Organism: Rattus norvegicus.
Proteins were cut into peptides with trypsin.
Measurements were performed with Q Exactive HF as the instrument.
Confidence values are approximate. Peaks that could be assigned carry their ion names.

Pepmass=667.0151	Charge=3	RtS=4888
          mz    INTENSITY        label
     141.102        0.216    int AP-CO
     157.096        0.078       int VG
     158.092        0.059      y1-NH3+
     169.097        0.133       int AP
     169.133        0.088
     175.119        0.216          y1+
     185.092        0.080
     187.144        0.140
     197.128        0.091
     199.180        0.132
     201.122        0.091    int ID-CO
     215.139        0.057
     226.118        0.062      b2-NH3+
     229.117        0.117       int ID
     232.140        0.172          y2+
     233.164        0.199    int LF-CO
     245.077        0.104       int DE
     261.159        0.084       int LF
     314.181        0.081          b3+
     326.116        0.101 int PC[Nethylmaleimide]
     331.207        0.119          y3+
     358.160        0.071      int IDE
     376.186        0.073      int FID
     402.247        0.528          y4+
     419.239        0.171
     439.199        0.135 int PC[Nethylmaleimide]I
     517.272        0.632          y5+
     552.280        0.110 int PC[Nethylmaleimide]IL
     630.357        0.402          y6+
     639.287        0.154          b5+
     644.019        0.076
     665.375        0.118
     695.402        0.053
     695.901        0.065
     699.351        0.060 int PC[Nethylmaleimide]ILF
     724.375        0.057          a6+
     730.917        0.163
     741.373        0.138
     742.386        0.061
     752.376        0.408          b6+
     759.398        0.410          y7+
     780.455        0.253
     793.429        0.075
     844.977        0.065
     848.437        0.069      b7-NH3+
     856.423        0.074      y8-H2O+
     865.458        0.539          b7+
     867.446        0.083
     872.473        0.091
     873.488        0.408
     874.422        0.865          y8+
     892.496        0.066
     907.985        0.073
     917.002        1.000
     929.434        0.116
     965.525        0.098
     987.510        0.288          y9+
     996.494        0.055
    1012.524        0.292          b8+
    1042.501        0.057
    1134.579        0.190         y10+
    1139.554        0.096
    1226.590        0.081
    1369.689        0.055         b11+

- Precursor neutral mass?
  1998.023 Da, the result of (m/z minus 1.00728) times 3.

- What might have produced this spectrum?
  KNAPC[Nethylmaleimide]ILFIDEIDAVGR [very high, 99%]

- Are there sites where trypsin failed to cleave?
  1, namely after K1.

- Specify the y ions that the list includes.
  y1, y2, y3, y4, y5, y6, y7, y8, y9 and y10.

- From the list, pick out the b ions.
  b3, b5, b6, b7, b8 and b11.

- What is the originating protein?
  AFG3 like matrix AAA peptidase subunit 2 (Afg3l2, F1LN92), residues 397 to 413.